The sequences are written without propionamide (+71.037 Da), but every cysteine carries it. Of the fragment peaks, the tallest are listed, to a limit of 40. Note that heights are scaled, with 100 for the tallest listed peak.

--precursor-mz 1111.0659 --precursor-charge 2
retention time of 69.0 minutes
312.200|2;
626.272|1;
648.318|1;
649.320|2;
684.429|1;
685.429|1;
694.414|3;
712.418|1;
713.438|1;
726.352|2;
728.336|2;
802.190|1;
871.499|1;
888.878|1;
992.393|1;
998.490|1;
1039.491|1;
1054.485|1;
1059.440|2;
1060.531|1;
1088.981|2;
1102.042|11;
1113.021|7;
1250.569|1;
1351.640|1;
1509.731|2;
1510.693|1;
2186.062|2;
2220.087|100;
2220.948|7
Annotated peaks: 648.318 y5, 1250.569 y11, 1351.640 y12, 1060.531 y20²⁺, 712.418 b7, 694.414 b7-H2O, 684.429 a7, 1102.042 prec-H2O²⁺
First choice: TPLLSSLSATSNNSTVACIDR (90%)
Modified residues: only the fixed ones
Elemental formula: C91H157N27O35S
Calculated mass: 2220.1056 Da
Precursor error: +5.2 ppm
Share of listed intensity explained: 13%
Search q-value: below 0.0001
Organism: Homo sapiens
Observed mass: 2220.117 Da
Residues whose order the peaks leave open: P2-L7, S8-A9, S11-V16, A17-R21

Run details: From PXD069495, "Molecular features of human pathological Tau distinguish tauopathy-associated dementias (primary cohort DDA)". Sampled organism(s): Homo sapiens. The sample: material: cerebral cortex; clinical group: Alzheimer disease; extract: sarkosyl-insoluble fraction. Proteins were proteolysed with trypsin. These spectra were measured on timsTOF Pro.